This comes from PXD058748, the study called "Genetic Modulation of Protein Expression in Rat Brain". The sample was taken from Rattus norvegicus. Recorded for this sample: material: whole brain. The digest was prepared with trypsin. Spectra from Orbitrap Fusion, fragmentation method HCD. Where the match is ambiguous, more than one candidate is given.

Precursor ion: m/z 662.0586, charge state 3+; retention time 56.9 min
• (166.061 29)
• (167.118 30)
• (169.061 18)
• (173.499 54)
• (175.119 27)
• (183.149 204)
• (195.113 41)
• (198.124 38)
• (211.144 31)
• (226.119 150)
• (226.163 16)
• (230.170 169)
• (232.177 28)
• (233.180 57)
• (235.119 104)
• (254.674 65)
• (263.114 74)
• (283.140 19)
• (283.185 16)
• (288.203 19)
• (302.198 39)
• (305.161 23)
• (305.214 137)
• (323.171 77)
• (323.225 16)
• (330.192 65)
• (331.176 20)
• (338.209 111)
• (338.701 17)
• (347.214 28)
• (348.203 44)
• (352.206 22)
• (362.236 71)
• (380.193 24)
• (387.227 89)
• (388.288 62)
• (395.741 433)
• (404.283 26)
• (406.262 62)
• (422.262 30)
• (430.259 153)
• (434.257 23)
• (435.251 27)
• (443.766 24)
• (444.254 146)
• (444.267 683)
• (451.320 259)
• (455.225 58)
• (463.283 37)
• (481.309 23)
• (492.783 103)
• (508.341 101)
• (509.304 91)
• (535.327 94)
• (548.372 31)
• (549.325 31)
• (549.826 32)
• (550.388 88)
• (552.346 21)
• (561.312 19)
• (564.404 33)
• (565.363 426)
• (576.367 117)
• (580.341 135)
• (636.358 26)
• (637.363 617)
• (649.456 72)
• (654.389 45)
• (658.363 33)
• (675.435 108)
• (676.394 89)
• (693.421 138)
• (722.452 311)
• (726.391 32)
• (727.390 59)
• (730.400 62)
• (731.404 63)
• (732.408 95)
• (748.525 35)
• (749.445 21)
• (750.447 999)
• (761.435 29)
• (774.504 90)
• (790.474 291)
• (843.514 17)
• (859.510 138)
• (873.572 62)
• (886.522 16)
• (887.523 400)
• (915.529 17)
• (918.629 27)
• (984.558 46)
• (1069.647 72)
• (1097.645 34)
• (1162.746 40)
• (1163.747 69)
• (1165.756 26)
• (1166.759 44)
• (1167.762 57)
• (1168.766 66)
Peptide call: (tmtpro)-GFAGLHPIPPQGGK(tmtpro), probability 99%
Formula: C80[13C]14H148N20[15N]4O22
Calculated monoisotopic mass: 1983.1551 Da
Backbone bonds with an ion: 13 of 13
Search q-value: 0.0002
Neutral mass: 1983.154 Da
Stretches of unproven order: none
Fragment ions:
451.32,y1 +K(tmtpro)
226.16,y1++
508.34,y2 +G
254.67,y2++
565.36,y3 +G
283.19,y3++
693.42,y4 +Q
347.21,y4++
790.47,y5 +P
395.74,y5++
444.27,y6++ +P
362.24,b1 +(tmtpro)-G
509.30,b2 +F
580.34,b3 +A
637.36,b4 +G
750.45,b5 +L
444.25,b6++ +H
984.56,b7 +P
492.78,b7++
1097.65,b8 +I
549.33,b8++
676.39,y4-NH3
338.70,y4-NH3++
387.23,y5-NH3++
435.25,b6-H2O++
730.40,b12-NH3++
481.31,a2
552.35,a3
722.45,a5
1069.65,a8
167.12,int PP-CO
183.15,int PI-CO
195.11,int PP
198.12,int PQ-CO
211.14,int PI
226.12,int PQ
235.12,int HP
283.14,int PQG
323.17,int PPQ
348.20,int LHP
380.19,int PPQG
305.21,tag ion
549.83,b8++ isotope